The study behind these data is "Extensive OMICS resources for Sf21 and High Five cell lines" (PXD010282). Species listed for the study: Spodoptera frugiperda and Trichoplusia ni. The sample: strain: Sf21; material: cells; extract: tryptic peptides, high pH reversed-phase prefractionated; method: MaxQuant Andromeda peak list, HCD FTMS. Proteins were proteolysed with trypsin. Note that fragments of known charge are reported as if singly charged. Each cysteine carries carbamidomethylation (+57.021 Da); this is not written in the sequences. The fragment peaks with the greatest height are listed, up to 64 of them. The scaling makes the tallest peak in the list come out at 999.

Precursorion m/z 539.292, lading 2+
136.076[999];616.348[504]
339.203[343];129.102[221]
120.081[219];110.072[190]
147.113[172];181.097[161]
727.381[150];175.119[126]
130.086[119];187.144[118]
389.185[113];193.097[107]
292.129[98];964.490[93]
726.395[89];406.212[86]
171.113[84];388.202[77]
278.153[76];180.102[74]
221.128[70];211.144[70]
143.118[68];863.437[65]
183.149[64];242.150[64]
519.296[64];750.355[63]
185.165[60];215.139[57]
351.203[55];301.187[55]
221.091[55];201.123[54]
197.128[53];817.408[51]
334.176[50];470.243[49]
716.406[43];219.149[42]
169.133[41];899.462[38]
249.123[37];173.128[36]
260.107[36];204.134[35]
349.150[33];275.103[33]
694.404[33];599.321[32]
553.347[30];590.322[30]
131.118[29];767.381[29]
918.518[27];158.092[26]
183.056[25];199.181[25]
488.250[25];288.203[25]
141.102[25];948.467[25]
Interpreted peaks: 129.102: y1-H2O+ | 130.086: y1-NH3+ | 136.076: imm Y | 143.118: a2+ | 147.113: y1+ | 171.113: b2+ | 183.149: internal PL-CO | 193.097: internal GY-CO | 211.144: internal PL | 221.091: internal GY | 242.150: internal LQ | 260.107: internal QM | 278.153: y2+ | 292.129: internal YQ | 334.176: b3+ | 339.203: internal QPL | 349.150: internal GYQ | 388.202: y3-H2O+ | 389.185: y3-NH3+ | 406.212: y3+ | 470.243: internal PLQM | 519.296: y4+ | 599.321: y5-NH3+ | 616.348: y5+ | 727.381: y6-NH3+ | 964.490: y8+
Putative IDs:
1) LGYQPLQMK (very high, 99%)
Molecular formula: C49H80N12O13S | Monoisotopic mass: 1076.5689 Da | Matched intensity: 63% | Bond coverage: 8 of 8 | Residues whose order the peaks leave open: none